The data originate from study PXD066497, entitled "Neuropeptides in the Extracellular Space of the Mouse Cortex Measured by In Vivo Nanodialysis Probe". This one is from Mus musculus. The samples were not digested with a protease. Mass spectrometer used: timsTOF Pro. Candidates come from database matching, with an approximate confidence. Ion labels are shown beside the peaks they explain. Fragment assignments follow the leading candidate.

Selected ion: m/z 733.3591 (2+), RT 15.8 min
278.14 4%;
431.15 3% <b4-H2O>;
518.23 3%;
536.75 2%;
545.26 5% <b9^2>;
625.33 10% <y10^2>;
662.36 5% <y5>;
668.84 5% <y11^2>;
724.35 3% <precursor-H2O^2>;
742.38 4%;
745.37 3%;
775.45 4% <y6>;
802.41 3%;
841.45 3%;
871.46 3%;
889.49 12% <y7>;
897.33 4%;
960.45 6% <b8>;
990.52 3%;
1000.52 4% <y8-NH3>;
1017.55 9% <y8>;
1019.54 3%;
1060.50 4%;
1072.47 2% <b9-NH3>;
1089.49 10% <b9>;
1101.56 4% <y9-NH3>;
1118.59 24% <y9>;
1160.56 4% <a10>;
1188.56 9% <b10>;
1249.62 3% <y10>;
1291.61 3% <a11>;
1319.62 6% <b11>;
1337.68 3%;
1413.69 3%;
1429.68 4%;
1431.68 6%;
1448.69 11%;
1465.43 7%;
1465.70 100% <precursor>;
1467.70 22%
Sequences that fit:
1. (+42.01)-SSMTQNLREVMK: 0.99
Elemental formula: C59H104N18O21S2
Theoretical neutral mass: 1464.7065 Da
Precursor mass error: -1.9 ppm
Matched intensity: 71%
Protein: Acyl-coenzyme A thioesterase 13 (Acot13, Q9CQR4)
Residues: 2-13
Protein's organism: Mus musculus
Neutral mass: 1464.704 Da